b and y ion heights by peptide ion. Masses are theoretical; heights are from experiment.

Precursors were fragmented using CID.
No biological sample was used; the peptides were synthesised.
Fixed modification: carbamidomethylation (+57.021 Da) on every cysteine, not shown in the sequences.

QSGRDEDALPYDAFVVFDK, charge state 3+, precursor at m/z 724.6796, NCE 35
	600.800   100.0 "y10²⁺"
	972.438   51.1 "b9"
	1200.594   51.0 "y10"
	486.723   30.0 "b9²⁺"
	882.415   11.3 "b16²⁺"
	859.354   10.2 "b8"
	832.881   9.2 "b15²⁺"
	657.342   8.5 "y11²⁺"
	430.181   8.3 "b8²⁺"
	409.208   7.3 "y3"
	940.477   6.0 "y8"
	825.451   5.9 "y7"
	692.861   5.6 "y12²⁺"
	754.413   5.6 "y6"
	709.813   5.4 "b13²⁺"
	508.277   5.1 "y4"
	674.294   4.3 "b12²⁺"
	1103.541   4.1 "y9"
	535.249   3.9 "b10²⁺"
	607.345   3.8 "y5"
	783.347   3.5 "b14²⁺"
	616.781   2.7 "b11²⁺"
	1013.463   2.7 "b18²⁺"
	978.971   1.8 "y17²⁺"
	788.317   1.6 "b7"
	544.247   1.3 "b5"
	413.229   1.2 "y7²⁺"
	673.290   1.2 "b6"
	814.896   0.7 "y14²⁺"
	1022.487   0.5 "y18²⁺"
	872.409   0.5 "y15²⁺"
	1313.678   0.5 "y11"
	262.140   0.5 "y2"
	1384.715   0.4 "y12"
	429.220   0.4 "b4"
	552.274   0.4 "y9²⁺"
	215.114   0.2 "b4²⁺"
	254.642   0.1 "y4²⁺"
	216.098   0.1 "b2"
	304.176   0.1 "y5²⁺"
	337.149   0.1 "b6²⁺"
	1628.784   0.1 "y14"
	1069.491   0.1 "b10"
	1232.554   0.1 "b11"
	273.119   0.1 "b3"

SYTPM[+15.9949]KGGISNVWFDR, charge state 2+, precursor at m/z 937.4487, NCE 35
	761.877   100.0 "y13²⁺"
	1150.564   50.5 "y10"
	812.401   30.2 "y14²⁺"
	923.437   19.0 "y7"
	623.294   17.0 "y4"
	1278.659   11.7 "y11"
	1093.542   9.9 "y9"
	1699.778   9.4 "b15"
	1522.747   9.0 "y13"
	836.405   8.2 "y6"
	639.833   6.8 "y11²⁺"
	722.362   6.0 "y5"
	1251.604   5.1 "b12"
	1036.521   4.2 "y8"
	713.351   3.9 "y12²⁺"
	437.214   3.6 "y3"
	838.376   3.3 "b8"
	1437.683   2.9 "b13"
	951.460   2.8 "b9"
	724.333   2.5 "b6"
	1152.535   1.8 "b11"
	719.345   1.7 "b13²⁺"
	850.393   1.7 "b15²⁺"
	1038.492   1.7 "b10"
	1425.694   1.7 "y12"
	290.146   1.7 "y2"
	781.355   1.6 "b7"
	352.150   1.5 "b3"
	596.238   1.4 "b5"
	626.306   1.3 "b12²⁺"
	547.275   1.3 "y9²⁺"
	1584.752   1.2 "b14"
	518.764   1.1 "y8²⁺"
	449.203   1.0 "b4"
	476.234   0.8 "b9²⁺"
	1623.795   0.5 "y14"

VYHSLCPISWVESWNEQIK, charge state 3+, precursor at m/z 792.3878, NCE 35
	1033.495   100.0 "y8"
	671.834   68.6 "b11²⁺"
	904.452   66.6 "y7"
	736.356   61.0 "b12²⁺"
	779.872   53.7 "b13²⁺"
	1115.025   52.0 "b18²⁺"
	631.341   50.7 "y5"
	622.300   47.1 "b10²⁺"
	817.420   39.9 "y6"
	760.345   39.1 "b6"
	1058.483   36.1 "b17²⁺"
	1132.563   26.8 "y9"
	994.454   26.7 "b16²⁺"
	872.911   24.5 "b14²⁺"
	517.251   24.3 "y8²⁺"
	517.298   24.3 "y4"
	970.482   19.4 "b8"
	703.341   19.2 "y11²⁺"
	1243.593   18.9 "b10"
	1057.514   18.0 "b9"
	659.825   17.2 "y10²⁺"
	929.933   16.8 "b15²⁺"
	759.883   13.0 "y12²⁺"
	888.425   10.9 "y14²⁺"
	1342.661   10.2 "b11"
	388.255   10.2 "y3"
	566.785   10.1 "y9²⁺"
	1057.012   9.1 "y17²⁺"
	808.409   7.9 "y13²⁺"
	988.483   7.0 "y16²⁺"
	485.744   6.7 "b8²⁺"
	600.314   6.1 "b5"
	1318.643   6.1 "y10"
	260.197   6.1 "y2"
	1405.675   6.1 "y11"
	529.260   5.4 "b9²⁺"
	487.230   4.2 "b4"
	316.174   3.9 "y5²⁺"
	452.730   3.5 "y7²⁺"
	1138.544   3.2 "y18²⁺"
	244.119   3.1 "b4²⁺"
	429.202   2.9 "b7²⁺"
	400.198   2.7 "b3"
	300.661   2.4 "b5²⁺"
	380.676   1.9 "b6²⁺"
	263.139   1.8 "b2"
	1471.704   1.5 "b12"
	409.214   1.5 "y6²⁺"
	259.153   1.4 "y4²⁺"
	1858.858   0.5 "b15"
	1558.736   0.3 "b13"
	1744.815   0.3 "b14"
	1518.759   0.2 "y12"
	1888.926   0.2 "y15"

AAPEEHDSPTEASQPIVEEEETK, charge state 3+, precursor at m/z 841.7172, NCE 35
	1073.536   100.0 "y9"
	725.808   53.5 "b14²⁺"
	537.272   26.4 "y9²⁺"
	618.262   16.6 "b12²⁺"
	661.778   14.0 "b13²⁺"
	764.331   13.9 "y6"
	1450.608   12.6 "b14"
	863.399   12.5 "y7"
	880.410   9.7 "b17²⁺"
	750.305   9.2 "b7"
	680.336   7.9 "y12²⁺"
	1164.480   7.4 "b11"
	1201.595   6.9 "y10"
	582.744   6.6 "b11²⁺"
	830.876   6.0 "b16²⁺"
	644.817   5.5 "y11²⁺"
	1235.517   5.2 "b12"
	1288.627   4.9 "y11"
	976.483   4.9 "y8"
	635.278   4.8 "b6"
	635.288   4.8 "y5"
	1035.438   4.7 "b10"
	601.301   4.1 "y10²⁺"
	1138.495   4.0 "b21²⁺"
	1191.035   3.7 "y21²⁺"
	506.246   3.6 "y4"
	944.932   3.0 "b18²⁺"
	944.937   3.0 "y17²⁺"
	1009.453   2.8 "b19²⁺"
	419.172   2.7 "b8²⁺"
	518.223   2.6 "b10²⁺"
	498.219   2.6 "b5"
	1322.550   2.4 "b13"
	795.381   2.2 "y14²⁺"
	377.203   1.8 "y3"
	432.203   1.8 "y7²⁺"
	887.423   1.7 "y16²⁺"
	1359.664   1.5 "y12"
	1189.019   1.5 "b22²⁺"
	467.699   1.4 "b9²⁺"
	1142.509   1.3 "y20²⁺"
	1226.554   1.3 "y22²⁺"
	369.177   1.1 "b4"
	1077.987   1.0 "y19²⁺"
	934.390   0.9 "b9"
	382.669   0.6 "y6²⁺"
	248.160   0.5 "y2"
	318.143   0.3 "b6²⁺"
	318.148   0.3 "y5²⁺"
	240.134   0.2 "b3"
	1488.706   0.1 "y13"

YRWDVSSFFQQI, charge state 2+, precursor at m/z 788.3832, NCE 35
	722.836   100.0 "b11²⁺"
	720.346   84.4 "b5"
	1188.547   69.9 "b9"
	1041.479   59.1 "b8"
	1316.606   47.4 "b10"
	856.420   31.5 "y7"
	658.807   29.2 "b10²⁺"
	807.378   25.8 "b6"
	894.410   23.5 "b7"
	535.287   21.5 "y4"
	682.356   18.2 "y5"
	769.388   17.6 "y6"
	260.160   15.3 "y2"
	1256.595   12.3 "y10"
	388.219   11.0 "y3"
	621.278   10.5 "b4"
	320.172   9.6 "b2"
	594.777   7.9 "b9²⁺"
	404.193   5.0 "b6²⁺"
	955.488   4.0 "y8"
	506.251   3.8 "b3"
	1070.515   2.3 "y9"

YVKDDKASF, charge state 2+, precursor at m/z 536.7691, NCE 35
	405.703   100.0 "y7²⁺"
	810.399   95.7 "y7"
	682.304   43.2 "y6"
	454.230   29.0 "b8²⁺"
	263.139   22.3 "b2"
	820.420   18.7 "b7"
	455.237   16.7 "y8²⁺"
	567.277   15.9 "y5"
	253.118   15.3 "y2"
	749.383   13.7 "b6"
	506.261   13.4 "b4"
	621.288   7.8 "b5"
	452.250   7.6 "y4"
	907.452   6.1 "b8"
	166.086   5.6 "y1"
	410.714   4.9 "b7²⁺"
	909.468   3.8 "y8"
	324.155   2.8 "y3"
	391.234   2.4 "b3"
	375.195   1.3 "b6²⁺"
	311.148   0.2 "b5²⁺"
	284.142   0.1 "y5²⁺"

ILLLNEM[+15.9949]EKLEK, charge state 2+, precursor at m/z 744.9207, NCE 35
	631.837   100.0 "y10²⁺"
	1036.498   55.7 "y8"
	1149.582   35.9 "y9"
	575.295   23.9 "y9²⁺"
	972.507   23.7 "b8"
	688.379   21.9 "y11²⁺"
	517.334   19.9 "y4"
	340.259   19.0 "b3"
	1342.729   18.3 "b11"
	922.455   15.8 "y7"
	1262.666   15.5 "y10"
	1213.686   14.5 "b10"
	227.175   14.1 "b2"
	389.239   12.3 "y3"
	518.753   11.4 "y8²⁺"
	1100.602   10.7 "b9"
	793.412   10.1 "y6"
	646.377   6.5 "y5"
	453.344   5.4 "b4"
	607.347   4.4 "b10²⁺"
	276.155   4.1 "y2"
	696.429   3.8 "b6"
	567.386   3.7 "b5"
	843.464   2.5 "b7"
	397.210   1.1 "y6²⁺"
	1375.750   0.2 "y11"

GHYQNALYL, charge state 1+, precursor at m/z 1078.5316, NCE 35
	947.437   100.0 "b8"
	784.374   58.3 "b7"
	671.290   14.3 "b6"
	884.451   3.8 "y7"
	600.253   3.0 "b5"
	486.210   3.0 "b4"
	721.388   2.0 "y6"
	358.151   1.3 "b3"
	593.329   0.5 "y5"
	1021.510   0.4 "y8"
	408.249   0.2 "y3"

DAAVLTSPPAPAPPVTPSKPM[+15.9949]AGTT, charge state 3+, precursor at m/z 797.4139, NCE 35
	866.951   100.0 "y18²⁺"
	650.334   42.3 "y13²⁺"
	910.467   26.1 "y19²⁺"
	1017.532   18.9 "y21²⁺"
	905.440   18.7 "y9"
	1091.573   18.5 "b12"
	960.990   17.2 "y20²⁺"
	658.341   15.6 "b7"
	734.379   9.1 "y15²⁺"
	1006.487   7.5 "y10"
	571.309   6.3 "b6"
	923.483   5.8 "b10"
	769.898   5.1 "y16²⁺"
	453.223   3.9 "y9²⁺"
	357.177   3.9 "b4"
	1085.564   3.9 "b23²⁺"
	1136.088   3.8 "b24²⁺"
	503.747   3.8 "y10²⁺"
	1021.535   3.7 "b21²⁺"
	470.261   3.7 "b5"
	818.424   3.1 "y17²⁺"
	553.282   2.5 "y11²⁺"
	1057.054   2.5 "b22²⁺"
	1202.609   2.2 "y12"
	755.393   2.0 "b8"
	258.108   2.0 "b3"
	852.446   1.8 "b9"
	593.260   1.7 "y6"
	1485.795   1.7 "b16"
	1020.536   1.5 "b11"
	1384.747   1.4 "b15"
	1105.556   1.3 "y11"
	601.808   1.2 "y12²⁺"
	808.387   1.1 "y8"
	1299.661   1.1 "y13"
	496.207   0.9 "y5"
	899.491   0.8 "b19²⁺"
	1188.626   0.6 "b13"
	1102.585   0.5 "y23²⁺"
	361.181   0.4 "y7²⁺"
	1467.751   0.3 "y15"
	1285.679   0.3 "b14"
	349.172   0.3 "y4"
	404.697   0.2 "y8²⁺"
	278.135   0.1 "y3"
	1538.788   0.1 "y16"
	1370.698   0.1 "y14"
	1669.880   0.1 "b18"
	1582.848   0.1 "b17"

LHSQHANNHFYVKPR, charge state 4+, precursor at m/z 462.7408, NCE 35
	623.328   100.0 "y10²⁺"
	578.957   97.9 "y14³⁺"
	405.237   96.0 "y6²⁺"
	251.150   85.9 "b2"
	587.809   83.3 "y9²⁺"
	499.335   75.0 "y4"
	662.398   71.8 "y5"
	415.888   66.3 "y10³⁺"
	451.715   64.0 "b8²⁺"
	450.543   59.9 "b11³⁺"
	520.244   52.5 "b9²⁺"
	396.188   49.6 "b10³⁺"
	337.672   37.9 "b6²⁺"
	338.182   37.9 "b3"
	691.857   34.4 "y11²⁺"
	302.154   33.4 "b5²⁺"
	400.267   32.3 "y3"
	331.703   26.9 "y5²⁺"
	530.788   19.8 "y8²⁺"
	272.172   18.0 "y2"
	593.779   16.2 "b10²⁺"
	675.310   14.7 "b11²⁺"
	603.300   12.7 "b5"
	347.165   10.3 "b9³⁺"
	473.767   10.0 "y7²⁺"
	724.845   9.3 "b12²⁺"
	809.467   8.9 "y6"
	504.260   7.9 "y12³⁺"
	270.494   5.2 "y6³⁺"
	526.264   5.0 "b13³⁺"
	483.565   4.6 "b12³⁺"
	392.209   4.0 "y9³⁺"
	175.119   3.2 "y1"
	354.194   3.1 "y8³⁺"
	902.423   2.8 "b8"
	674.337   2.7 "b6"
	250.171   2.5 "y4²⁺"
	316.180   2.5 "y7³⁺"
	225.450   2.2 "b6³⁺"
	788.380   1.9 "b7"
	167.117   1.4 "y4³⁺"
	200.637   1.3 "y3²⁺"
	263.465   1.3 "b7³⁺"
	946.526   0.7 "y7"
	755.887   0.6 "y12²⁺"
	221.471   0.4 "y5³⁺"
	1039.482   0.3 "b9"
	1174.612   0.3 "y9"

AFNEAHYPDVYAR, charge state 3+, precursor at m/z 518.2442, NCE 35
	546.267   100.0 "y9²⁺"
	219.113   91.5 "b2"
	610.788   77.3 "y10²⁺"
	409.219   60.1 "y3"
	741.344   55.5 "y12²⁺"
	508.288   45.8 "y4"
	360.687   44.1 "y6²⁺"
	720.367   43.0 "y6"
	462.198   28.1 "b4"
	417.182   20.9 "b7²⁺"
	623.315   18.5 "y5"
	833.358   18.0 "b7"
	442.219   17.1 "y7²⁺"
	670.294   16.2 "b6"
	572.757   14.0 "b10²⁺"
	333.156   13.7 "b3"
	883.431   12.8 "y7"
	510.749   10.8 "y8²⁺"
	465.709   7.5 "b8²⁺"
	246.156   6.6 "y2"
	654.288   6.5 "b11²⁺"
	1045.437   6.0 "b9"
	523.222   5.6 "b9²⁺"
	254.648   5.3 "y4²⁺"
	533.235   4.1 "b5"
	689.807   3.0 "b12²⁺"
	175.119   2.9 "y1"
	205.113   2.7 "y3²⁺"
	312.161   2.6 "y5²⁺"
	335.651   2.3 "b6²⁺"
	1020.490   2.1 "y8"
	1144.506   1.5 "b10"
	1091.527   0.5 "y9"
	1220.569   0.1 "y10"

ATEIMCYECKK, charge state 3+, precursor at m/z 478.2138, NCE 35
	630.775   100.0 "y9²⁺"
	566.253   18.5 "y8²⁺"
	681.299   10.1 "y10²⁺"
	509.711   7.4 "y7²⁺"
	173.092   6.2 "b2"
	444.191   2.2 "y6²⁺"
	415.219   2.2 "b4"
	302.135   1.4 "b3"
	643.764   1.1 "b10²⁺"
	435.238   1.1 "y3"
	564.281   1.0 "y4"
	364.176   0.6 "y5²⁺"
	218.123   0.5 "y3²⁺"
	546.259   0.5 "b5"
	147.113   0.4 "y1"
	275.208   0.3 "y2"
	282.644   0.2 "y4²⁺"
	869.353   0.2 "b7"
	706.290   0.2 "b6"
	727.344   0.1 "y5"
	998.396   0.1 "b8"
	138.108   0.1 "y2²⁺"